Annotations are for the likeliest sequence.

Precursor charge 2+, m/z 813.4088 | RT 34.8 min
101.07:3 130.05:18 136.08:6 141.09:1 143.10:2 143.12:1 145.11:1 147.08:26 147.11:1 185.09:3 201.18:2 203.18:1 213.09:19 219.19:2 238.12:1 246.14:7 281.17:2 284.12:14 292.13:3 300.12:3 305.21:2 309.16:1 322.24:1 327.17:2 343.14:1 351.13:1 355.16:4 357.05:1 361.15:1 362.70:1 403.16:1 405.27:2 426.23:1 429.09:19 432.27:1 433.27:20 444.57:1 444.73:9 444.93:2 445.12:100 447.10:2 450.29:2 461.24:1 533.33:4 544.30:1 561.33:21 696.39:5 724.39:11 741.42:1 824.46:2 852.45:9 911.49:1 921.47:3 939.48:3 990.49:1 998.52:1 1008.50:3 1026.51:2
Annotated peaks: imm(Q) at 101.07, y1-NH3 at 130.05, imm(Y) at 136.08, y1 at 147.08, y2 at 246.14, PDA internal at 284.12, SPD internal at 300.12, whole tag at 305.21, PDAA internal at 355.16, a1 at 405.27, b1 at 433.27, a2 at 533.33, b2-NH3 at 544.30, b2 at 561.33, a3 at 696.39, b3 at 724.39, a4 at 824.46, b4 at 852.45, a5 at 911.49, b5-H2O at 921.47, b5 at 939.48, a6 at 998.52, b6-H2O at 1008.50, b6 at 1026.51
First choice: (itraq8)-QQYQSSPDAAVQ - 0.99
PTMs: an iTRAQ 8-plex tag on the N-terminus | Calculated monoisotopic mass: 1624.8000 Da | Share of listed intensity explained: 47% | Backbone bonds with an ion: 8 of 11 | Observed mass: 1624.803 Da | Residues whose order the peaks leave open: P7-A10

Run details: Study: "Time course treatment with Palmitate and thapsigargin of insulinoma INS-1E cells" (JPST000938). Source species: Rattus rattus. Protease: trypsin. Measured on LTQ Orbitrap Velos (HCD).